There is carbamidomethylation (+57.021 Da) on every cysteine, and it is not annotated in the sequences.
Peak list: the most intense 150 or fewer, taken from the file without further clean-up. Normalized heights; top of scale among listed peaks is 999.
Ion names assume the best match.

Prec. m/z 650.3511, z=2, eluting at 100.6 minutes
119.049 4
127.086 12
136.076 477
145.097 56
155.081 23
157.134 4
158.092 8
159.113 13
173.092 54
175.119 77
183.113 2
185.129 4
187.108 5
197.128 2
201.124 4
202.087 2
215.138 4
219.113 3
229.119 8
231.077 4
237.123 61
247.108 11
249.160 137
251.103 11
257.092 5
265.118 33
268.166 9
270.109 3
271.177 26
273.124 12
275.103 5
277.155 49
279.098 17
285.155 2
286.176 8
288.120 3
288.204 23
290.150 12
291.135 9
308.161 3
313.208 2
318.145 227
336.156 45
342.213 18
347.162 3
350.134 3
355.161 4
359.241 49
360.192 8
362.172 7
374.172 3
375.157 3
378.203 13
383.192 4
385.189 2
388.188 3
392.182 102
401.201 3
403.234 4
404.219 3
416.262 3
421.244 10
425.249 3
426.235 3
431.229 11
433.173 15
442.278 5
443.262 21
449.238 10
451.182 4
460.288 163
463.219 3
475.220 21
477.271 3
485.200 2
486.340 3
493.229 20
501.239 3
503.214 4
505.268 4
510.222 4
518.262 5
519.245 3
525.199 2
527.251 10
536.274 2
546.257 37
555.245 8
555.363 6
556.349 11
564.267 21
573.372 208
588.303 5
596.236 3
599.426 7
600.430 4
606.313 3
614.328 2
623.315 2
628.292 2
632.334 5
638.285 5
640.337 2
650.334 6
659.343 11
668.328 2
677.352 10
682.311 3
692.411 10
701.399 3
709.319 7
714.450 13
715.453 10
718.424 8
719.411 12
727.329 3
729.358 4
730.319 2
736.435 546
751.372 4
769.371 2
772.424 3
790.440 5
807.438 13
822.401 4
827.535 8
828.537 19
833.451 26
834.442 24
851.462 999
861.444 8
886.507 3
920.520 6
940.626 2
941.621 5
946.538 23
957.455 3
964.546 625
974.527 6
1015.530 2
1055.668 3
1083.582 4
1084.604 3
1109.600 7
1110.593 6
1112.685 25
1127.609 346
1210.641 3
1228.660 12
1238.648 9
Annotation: 175.119: y(1); 288.204: y(2); 359.241: y(3); 460.288: y(4); 573.372: y(5); 736.435: y(6); 851.462: y(7); 426.235: y(7)++; 964.546: y(8); 1127.609: y(9); 1228.660: y(10); 173.092: b(2); 336.156: b(3); 449.238: b(4); 564.267: b(5); 727.329: b(6); 158.092: y(1)-NH3; 271.177: y(2)-NH3; 342.213: y(3)-NH3; 442.278: y(4)-H2O; 443.262: y(4)-NH3; 555.363: y(5)-H2O; 556.349: y(5)-NH3; 718.424: y(6)-H2O; 719.411: y(6)-NH3; 833.451: y(7)-H2O; 834.442: y(7)-NH3; 946.538: y(8)-H2O; 1109.600: y(9)-H2O; 1210.641: y(10)-H2O; 606.313: y(10)-NH3++; 155.081: b(2)-H2O; 318.145: b(3)-H2O; 431.229: b(4)-H2O; 546.257: b(5)-H2O; 709.319: b(6)-H2O; 822.401: b(7)-H2O; 145.097: a(2); 308.161: a(3); 421.244: a(4); 536.274: a(5); 157.134: int. AL-CO; 185.129: int. AL; 197.128: int. LT-H2O; 201.124: int. LD-CO; 215.138: int. LT; 229.119: int. LD; 237.123: int. TY-CO; 247.108: int. TY-H2O; 249.160: int. YL-CO; 251.103: int. DY-CO; 265.118: int. TY; 268.166: int. LTA-H2O; 277.155: int. YL; 279.098: int. DY; 286.176: int. LTA; 360.192: int. TYL-H2O; 378.203: int. TYL; 392.182: int. YLD; 493.229: int. TYLD; 505.268: int. LDYL; 555.245: int. YLDY; 136.076: Imm-Y
Ranked matches:
* ATYLDYLTALR (99%)
Elemental formula: C60H94N14O18
Theoretical neutral mass: 1298.6871 Da
Precursor mass error: +0.5 ppm
Share of listed intensity explained: 91%
Backbone bonds with an ion: 10 of 10
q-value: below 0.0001
Probably mixed in: SVGNLIDIVIVR (2+, m/z 649.40): 187.108: b(2); 486.340: y(4); 599.426: y(5); 714.450: y(6); 827.535: y(7)

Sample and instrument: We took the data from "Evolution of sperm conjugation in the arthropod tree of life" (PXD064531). Experimental condition: organism: Cuerna striata; material: spermatostyles (pooled from several males); extract: SDS-PAGE gel slice, in-gel tryptic digest; fraction: gel slice 2. Protease for the digest: trypsin. Acquisition instrument: Orbitrap Fusion Lumos.